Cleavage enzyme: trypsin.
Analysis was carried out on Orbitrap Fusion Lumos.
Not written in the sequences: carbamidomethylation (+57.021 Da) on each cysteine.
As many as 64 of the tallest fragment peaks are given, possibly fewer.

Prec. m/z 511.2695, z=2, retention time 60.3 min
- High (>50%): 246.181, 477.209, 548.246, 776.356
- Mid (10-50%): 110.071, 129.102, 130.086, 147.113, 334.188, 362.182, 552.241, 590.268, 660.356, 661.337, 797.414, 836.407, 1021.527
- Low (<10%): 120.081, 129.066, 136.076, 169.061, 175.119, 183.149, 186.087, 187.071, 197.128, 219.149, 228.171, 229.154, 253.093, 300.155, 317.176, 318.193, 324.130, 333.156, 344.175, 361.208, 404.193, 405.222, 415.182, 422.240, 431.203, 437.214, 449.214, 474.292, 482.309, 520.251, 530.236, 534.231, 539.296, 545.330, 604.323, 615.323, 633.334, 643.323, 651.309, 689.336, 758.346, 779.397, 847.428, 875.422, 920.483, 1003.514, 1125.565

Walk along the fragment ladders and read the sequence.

The precursor has m/z 511.2695 and charge 2+, which gives a neutral mass of 1020.524 Da.

y ions in order from the C-terminus, measured from water plus a proton (19.018):
y1 147.113: +128.095 = K
y2 246.181: +99.068 = V
y3 361.208: +115.027 = D
y4 474.292: +113.084 = L/I
y5 545.330: +71.038 = A
y6 660.356: +115.026 = D
y7 797.414: +137.058 = H
What is left from the last y ion to MH+: 224.12 = an unresolved gap

b ladder, read from the N-terminal end, beginning with a proton (1.007):
b(n) 362.182: +361.175 = an unresolved gap
b(n) 477.209: +115.027 = D
b(n) 548.246: +71.037 = A
b(n) 776.356: +228.110 = a gap consistent with D + L/I, or E + V, or M + P
b(n) 875.422: +99.066 = V
Whole peptide (MH+, less water) minus the last b ion: 128.10 = K

Result: <224.12>HDALDVK, incomplete where a mass is shown. Leu and Ile weigh the same, so both are written L.

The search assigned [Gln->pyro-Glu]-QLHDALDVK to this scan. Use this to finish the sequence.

- [Gln->pyro-Glu]-QL: calculated 224.116, observed 224.12
Whole peptide: calculated 1020.524 Da, measured 1020.524.

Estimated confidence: 99%
Marked peaks: 147.113: y1; 246.181: y2; 361.208: y3; 474.292: y4; 545.330: y5; 660.356: y6; 797.414: y7; 362.182: b3; 477.209: b4; 548.246: b5; 776.356: b7; 875.422: b8; 129.102: y1-18; 130.086: y1-17; 228.171: y2-18; 229.154: y2-17; 779.397: y7-18; 344.175: b3-18; 530.236: b5-18; 643.323: b6-18; 758.346: b7-18; 197.128: a2; 334.188: a3; 449.214: a4; 520.251: a5; 847.428: a8; 1021.527: prec; 187.071: int DA; 253.093: int HD; 300.155: int DAL; 324.130: int HDA; 415.182: int DALD; 437.214: int LHDA; 110.071: H immonium
Probably mixed in: GQFVWNDR [z=2] - 175.119: y1; 186.087: b2; 333.156: b3; 590.268: y4; 689.336: y5; 836.407: y6